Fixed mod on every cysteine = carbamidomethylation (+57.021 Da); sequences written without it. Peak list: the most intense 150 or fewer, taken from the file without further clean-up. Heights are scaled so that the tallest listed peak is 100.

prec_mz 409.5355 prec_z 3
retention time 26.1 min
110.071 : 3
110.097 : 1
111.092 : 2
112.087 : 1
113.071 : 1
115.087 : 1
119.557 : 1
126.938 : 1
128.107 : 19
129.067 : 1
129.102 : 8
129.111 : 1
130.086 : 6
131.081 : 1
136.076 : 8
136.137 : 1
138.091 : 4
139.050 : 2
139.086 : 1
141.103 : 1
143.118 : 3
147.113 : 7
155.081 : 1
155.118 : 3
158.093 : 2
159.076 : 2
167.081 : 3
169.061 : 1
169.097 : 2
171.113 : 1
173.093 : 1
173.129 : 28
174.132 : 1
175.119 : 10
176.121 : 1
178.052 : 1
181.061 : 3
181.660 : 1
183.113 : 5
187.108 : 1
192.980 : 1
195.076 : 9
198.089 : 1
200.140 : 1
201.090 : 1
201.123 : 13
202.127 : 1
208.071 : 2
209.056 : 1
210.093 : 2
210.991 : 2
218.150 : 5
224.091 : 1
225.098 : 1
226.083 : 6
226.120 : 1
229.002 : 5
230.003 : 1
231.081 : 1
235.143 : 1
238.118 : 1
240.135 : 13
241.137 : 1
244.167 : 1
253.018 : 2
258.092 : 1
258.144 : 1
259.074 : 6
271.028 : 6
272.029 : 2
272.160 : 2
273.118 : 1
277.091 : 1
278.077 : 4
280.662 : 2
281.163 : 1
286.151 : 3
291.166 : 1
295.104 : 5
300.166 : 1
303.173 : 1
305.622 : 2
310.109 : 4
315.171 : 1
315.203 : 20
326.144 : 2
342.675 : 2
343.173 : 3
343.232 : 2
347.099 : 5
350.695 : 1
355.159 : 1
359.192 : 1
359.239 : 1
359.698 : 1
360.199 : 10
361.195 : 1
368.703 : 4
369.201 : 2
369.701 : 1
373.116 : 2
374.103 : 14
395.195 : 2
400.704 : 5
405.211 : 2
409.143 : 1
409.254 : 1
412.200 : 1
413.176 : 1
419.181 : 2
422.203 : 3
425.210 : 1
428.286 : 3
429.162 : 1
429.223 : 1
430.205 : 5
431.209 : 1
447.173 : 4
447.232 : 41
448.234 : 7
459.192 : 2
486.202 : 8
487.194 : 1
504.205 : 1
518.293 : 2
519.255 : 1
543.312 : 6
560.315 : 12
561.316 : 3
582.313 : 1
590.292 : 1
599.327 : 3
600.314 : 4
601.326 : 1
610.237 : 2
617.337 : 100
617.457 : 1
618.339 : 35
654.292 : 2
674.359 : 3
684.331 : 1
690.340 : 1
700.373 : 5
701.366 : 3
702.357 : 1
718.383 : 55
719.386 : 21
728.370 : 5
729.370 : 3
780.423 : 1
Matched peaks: y1-H2O 129.102; Imm-Y 136.076; y1 147.113; y1-NH3 130.086; b4 447.173; Imm-H 110.071; y5 518.293; b5 2+ 305.622; b5 610.237; y4 405.211; a4 419.181; b6 2+ 355.159; b4-H2O 429.162; y7 780.423; y3 291.166; b4 2+ 224.091
Candidate peptides:
#1 HGDHYVLNGSK: more likely than not
Likely also present: VTGLSGQR, 2+, precursor 409.23. Ions: y1 175.119; b2 201.123; b3 258.144; y3 360.199; y4 447.232; y5 560.315; y6 617.337; y7 718.383

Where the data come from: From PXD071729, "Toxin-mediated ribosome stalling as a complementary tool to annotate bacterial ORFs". Sample species: Mycobacterium tuberculosis H37Rv. Enzyme used for proteolysis: trypsin. Spectra were acquired on Orbitrap Eclipse.